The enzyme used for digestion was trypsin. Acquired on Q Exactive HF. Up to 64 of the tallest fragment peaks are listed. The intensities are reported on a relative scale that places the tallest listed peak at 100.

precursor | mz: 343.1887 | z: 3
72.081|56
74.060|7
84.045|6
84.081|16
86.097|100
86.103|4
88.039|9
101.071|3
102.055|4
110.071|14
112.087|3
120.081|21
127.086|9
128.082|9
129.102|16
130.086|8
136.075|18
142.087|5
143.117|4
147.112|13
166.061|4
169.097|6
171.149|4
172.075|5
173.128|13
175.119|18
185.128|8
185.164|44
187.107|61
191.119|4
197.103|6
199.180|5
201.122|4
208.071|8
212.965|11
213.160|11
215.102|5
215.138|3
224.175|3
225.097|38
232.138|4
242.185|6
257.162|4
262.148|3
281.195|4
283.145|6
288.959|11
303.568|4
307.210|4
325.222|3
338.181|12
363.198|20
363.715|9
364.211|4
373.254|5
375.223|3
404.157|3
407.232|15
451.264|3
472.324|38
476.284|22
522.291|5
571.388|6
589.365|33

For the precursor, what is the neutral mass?
First m/z − 1.00728, then × 3: 1026.544 Da.

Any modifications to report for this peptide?
No, nothing to report.

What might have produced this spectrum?
DVSHLITSR 99%

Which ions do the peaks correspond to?
immonium L/I 86.097
a2 187.107
immonium V 72.081
internal SH 225.097
y5 589.365
y4 476.284
y3 363.198
y1 175.119
y7^2 407.232
immonium H 110.071
internal SHL 338.181
y6^2 363.715
a1 88.039
immonium T 74.060
internal SH-CO 197.103
b2 215.102
internal IT 215.138
y2 262.148
internal SHLI 451.264
immonium R-NH3 112.087

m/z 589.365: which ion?
What appears at m/z 589.365 is y5, namely the last 5 residues (LITSR), charge 1+.

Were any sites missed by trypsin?
None present.